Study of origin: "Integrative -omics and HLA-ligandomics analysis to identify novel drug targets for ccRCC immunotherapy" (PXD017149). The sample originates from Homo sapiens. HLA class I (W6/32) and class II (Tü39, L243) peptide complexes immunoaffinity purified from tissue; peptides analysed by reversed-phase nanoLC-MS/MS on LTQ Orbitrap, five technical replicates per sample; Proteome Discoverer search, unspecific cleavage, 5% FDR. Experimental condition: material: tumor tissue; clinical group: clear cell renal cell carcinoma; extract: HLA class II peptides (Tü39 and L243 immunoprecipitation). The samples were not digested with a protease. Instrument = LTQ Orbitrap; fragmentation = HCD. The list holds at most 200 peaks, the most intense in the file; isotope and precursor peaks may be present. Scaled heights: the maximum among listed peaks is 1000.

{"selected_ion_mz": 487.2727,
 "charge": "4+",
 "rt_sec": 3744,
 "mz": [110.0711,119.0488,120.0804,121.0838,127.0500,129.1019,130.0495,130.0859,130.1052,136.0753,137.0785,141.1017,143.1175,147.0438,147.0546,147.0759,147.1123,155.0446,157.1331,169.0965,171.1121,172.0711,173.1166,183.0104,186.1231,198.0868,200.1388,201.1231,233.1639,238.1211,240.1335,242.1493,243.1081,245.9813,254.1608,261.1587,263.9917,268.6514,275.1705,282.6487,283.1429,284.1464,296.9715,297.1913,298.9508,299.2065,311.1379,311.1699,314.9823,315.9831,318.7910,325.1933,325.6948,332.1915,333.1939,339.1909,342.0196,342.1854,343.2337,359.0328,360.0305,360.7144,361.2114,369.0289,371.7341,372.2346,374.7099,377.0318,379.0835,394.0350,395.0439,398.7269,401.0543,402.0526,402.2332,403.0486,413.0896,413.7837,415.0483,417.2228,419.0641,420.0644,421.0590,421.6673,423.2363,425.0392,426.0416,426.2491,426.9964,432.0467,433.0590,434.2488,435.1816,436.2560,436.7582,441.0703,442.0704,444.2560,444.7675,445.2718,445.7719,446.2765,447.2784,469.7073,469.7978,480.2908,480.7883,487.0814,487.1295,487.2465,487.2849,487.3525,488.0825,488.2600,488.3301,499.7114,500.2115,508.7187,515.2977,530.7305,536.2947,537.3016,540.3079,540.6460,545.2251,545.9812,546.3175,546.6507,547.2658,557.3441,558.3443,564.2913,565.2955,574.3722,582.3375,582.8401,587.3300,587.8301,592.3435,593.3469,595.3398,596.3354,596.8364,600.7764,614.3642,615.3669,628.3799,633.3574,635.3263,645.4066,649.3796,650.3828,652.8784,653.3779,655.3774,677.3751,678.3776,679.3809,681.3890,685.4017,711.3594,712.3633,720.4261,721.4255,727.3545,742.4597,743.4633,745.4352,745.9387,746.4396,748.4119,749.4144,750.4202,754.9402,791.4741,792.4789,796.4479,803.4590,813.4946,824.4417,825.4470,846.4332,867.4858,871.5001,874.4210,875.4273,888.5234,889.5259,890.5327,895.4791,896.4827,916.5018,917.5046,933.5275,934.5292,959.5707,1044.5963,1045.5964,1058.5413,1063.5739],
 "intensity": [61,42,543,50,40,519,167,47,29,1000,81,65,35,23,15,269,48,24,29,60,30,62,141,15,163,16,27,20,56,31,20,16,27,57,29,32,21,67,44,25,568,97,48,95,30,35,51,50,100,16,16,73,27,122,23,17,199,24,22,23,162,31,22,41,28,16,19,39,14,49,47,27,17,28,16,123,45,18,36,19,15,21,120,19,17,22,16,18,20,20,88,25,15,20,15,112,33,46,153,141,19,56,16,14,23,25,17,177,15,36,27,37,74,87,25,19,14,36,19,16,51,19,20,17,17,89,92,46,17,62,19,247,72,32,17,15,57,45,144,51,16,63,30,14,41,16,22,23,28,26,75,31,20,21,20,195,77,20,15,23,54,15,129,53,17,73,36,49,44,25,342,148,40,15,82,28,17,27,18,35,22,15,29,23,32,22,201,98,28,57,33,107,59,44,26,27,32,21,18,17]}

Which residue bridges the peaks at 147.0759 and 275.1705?
The spacing of 128.0946 matches lysine (K), whose residue mass is 128.0950.

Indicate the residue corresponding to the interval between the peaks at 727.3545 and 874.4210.
The spacing of 147.0665 matches phenylalanine (F), whose residue mass is 147.0684.

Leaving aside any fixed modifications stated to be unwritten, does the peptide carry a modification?
No, there is none to report.

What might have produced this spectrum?
YFPRYFIAPAKFLGKQ
P(correct): 99%
Also possible: none

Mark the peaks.
147.0759 y1, 275.1705 y2, 332.1915 y3, 592.3435 y5, 791.4741 y7, 888.5234 y8, 444.7675 y8++, 959.5707 y9, 480.2908 y9++, 545.9812 y14+++, 311.1379 b2, 564.2913 b4, 282.6487 b4++, 727.3545 b5, 874.4210 b6, 1058.5413 b8, 130.0495 y1-NH3, 871.5001 y8-NH3, 436.2560 y8-NH3++, 547.2658 b4-NH3, 283.1429 a2, 536.2947 a4, 141.1017 internal AP-CO, 143.1175 internal LG-CO, 169.0965 internal AP, 171.1121 internal LG, 186.1231 internal GK, 200.1388 internal AK, 233.1639 internal FI-CO, 240.1335 internal APA, 254.1608 internal PR, 261.1587 internal FI, 297.1913 internal PAK, 299.2065 internal LGK, 417.2228 internal PRY, 444.2560 internal PAKF, 446.2765 internal KFLG, 557.3441 internal PAKFL, 614.3642 internal PAKFLG, 677.3751 internal PRYFI, 748.4119 internal PRYFIA, 120.0804 imm F, 136.0753 imm Y, 121.0838 imm F isotope, 137.0785 imm Y isotope, 284.1464 a2 isotope, 333.1939 y3 isotope, 436.7582 y8-NH3++ isotope, 445.2718 y8++ isotope, 445.7719 y8++ 2nd isotope, 447.2784 internal KFLG isotope, 480.7883 y9++ isotope, 537.3016 a4 isotope, 546.3175 y14+++ isotope, 546.6507 y14+++ 2nd isotope, 558.3443 internal PAKFL isotope, 565.2955 b4 isotope, 593.3469 y5 isotope, 615.3669 internal PAKFLG isotope, 678.3776 internal PRYFI isotope, 679.3809 internal PRYFI 2nd isotope, 749.4144 internal PRYFIA isotope, 750.4202 internal PRYFIA 2nd isotope, 792.4789 y7 isotope, 875.4273 b6 isotope, 889.5259 y8 isotope, 890.5327 y8 2nd isotope